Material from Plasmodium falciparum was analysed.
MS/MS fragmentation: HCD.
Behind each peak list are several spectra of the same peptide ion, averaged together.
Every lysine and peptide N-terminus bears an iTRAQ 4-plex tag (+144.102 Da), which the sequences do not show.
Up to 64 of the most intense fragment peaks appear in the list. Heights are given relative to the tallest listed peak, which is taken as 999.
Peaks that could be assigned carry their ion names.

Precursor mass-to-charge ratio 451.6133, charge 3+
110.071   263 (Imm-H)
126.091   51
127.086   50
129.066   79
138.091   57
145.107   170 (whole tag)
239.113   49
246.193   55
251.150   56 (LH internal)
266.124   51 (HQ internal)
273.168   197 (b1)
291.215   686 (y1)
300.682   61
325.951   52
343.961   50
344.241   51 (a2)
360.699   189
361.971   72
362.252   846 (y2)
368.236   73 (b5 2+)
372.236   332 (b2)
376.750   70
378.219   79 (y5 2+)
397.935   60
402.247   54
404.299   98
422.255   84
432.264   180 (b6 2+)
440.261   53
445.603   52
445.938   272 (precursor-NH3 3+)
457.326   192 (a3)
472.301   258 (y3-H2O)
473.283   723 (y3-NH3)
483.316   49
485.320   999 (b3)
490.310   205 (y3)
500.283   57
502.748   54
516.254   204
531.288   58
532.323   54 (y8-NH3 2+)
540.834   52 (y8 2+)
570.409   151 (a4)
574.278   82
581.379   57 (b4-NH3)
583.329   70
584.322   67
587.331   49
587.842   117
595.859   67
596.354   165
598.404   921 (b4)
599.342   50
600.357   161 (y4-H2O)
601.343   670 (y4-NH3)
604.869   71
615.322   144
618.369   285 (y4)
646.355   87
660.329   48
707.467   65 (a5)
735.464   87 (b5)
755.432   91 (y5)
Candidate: QVLLHQQAK [99%]
Elemental formula: C55[13C]6H105N17[15N]2O15; Intensity explained: 75%; Bonds covered: 8 of 8; Residues whose order the peaks leave open: none